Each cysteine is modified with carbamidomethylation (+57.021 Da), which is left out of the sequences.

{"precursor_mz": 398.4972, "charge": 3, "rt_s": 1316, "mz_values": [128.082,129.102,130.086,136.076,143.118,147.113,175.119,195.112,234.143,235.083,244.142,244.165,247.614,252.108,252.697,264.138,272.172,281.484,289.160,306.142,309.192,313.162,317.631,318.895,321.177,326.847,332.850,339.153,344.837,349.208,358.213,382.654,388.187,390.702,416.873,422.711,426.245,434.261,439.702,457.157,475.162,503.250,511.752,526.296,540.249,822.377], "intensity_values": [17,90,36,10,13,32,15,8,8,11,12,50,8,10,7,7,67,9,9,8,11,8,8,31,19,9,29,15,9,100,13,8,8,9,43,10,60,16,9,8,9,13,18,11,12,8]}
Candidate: NHS[Phospho]M[Oxidation]GHISSK 99%
PTMs: phosphorylation on S3 and oxidation on M4; Elemental formula: C44H73N16O19PS; Theoretical neutral mass: 1192.4696 Da; Precursor error: +0.1 ppm; Intensity explained: 25%; Bonds covered: 6 of 9; Protein match: WD repeat-containing protein 20 (WDR20, Q8TBZ3); Protein's organism: Homo sapiens; Precursor neutral mass: 1192.470 Da; Order not fixed by the main ion series: N1-H2, M4-H6
Peak assignments:
* 129.102 = y_1-H2O
* 130.086 = y_1-NH3
* 147.113 = y_1
* 321.177 = y_3
* 434.261 = y_4
* 235.083 = b_2-NH3
* 252.108 = b_2
* 388.187 = y_7^2
* 234.143 = y_2

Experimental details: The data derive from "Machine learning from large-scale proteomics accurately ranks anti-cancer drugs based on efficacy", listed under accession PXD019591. Species: Homo sapiens. The sample: material: cancer cell line. Proteolytic enzyme: trypsin. Mass spectrometer Q Exactive Plus, fragmentation HCD.